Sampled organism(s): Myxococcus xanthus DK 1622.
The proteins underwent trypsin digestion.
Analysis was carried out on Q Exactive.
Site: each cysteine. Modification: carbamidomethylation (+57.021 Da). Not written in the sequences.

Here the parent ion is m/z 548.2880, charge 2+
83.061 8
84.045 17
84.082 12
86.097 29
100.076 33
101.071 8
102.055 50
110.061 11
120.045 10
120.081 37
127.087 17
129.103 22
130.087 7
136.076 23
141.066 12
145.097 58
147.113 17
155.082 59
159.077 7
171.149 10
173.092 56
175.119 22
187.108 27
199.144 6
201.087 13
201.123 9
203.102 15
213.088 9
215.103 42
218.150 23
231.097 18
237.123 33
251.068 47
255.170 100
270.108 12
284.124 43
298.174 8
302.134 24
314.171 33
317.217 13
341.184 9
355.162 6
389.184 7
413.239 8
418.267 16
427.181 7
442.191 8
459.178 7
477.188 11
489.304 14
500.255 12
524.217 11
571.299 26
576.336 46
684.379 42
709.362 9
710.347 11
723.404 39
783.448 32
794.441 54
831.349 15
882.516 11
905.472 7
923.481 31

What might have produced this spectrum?
* ATEAFSATVAK (confident, 99%)

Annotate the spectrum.
84.05 = imm E-H2O; 84.08 = imm K-NH3; 102.06 = imm E; 120.08 = imm F; 129.10 = y1-H2O; 130.09 = y1-NH3; 145.10 = a2; 147.11 = y1; 155.08 = b2-H2O; 173.09 = b2; 201.12 = y2-NH3; 218.15 = y2; 284.12 = b3-H2O; 302.13 = b3; 317.22 = y3; 355.16 = b4-H2O; 418.27 = y4; 489.30 = y5; 576.34 = y6; 723.40 = y7; 794.44 = y8; 905.47 = y9-H2O; 923.48 = y9

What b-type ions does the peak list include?
b2 and b3.

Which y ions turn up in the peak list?
y1, y2, y3, y4, y5, y6, y7, y8 and y9.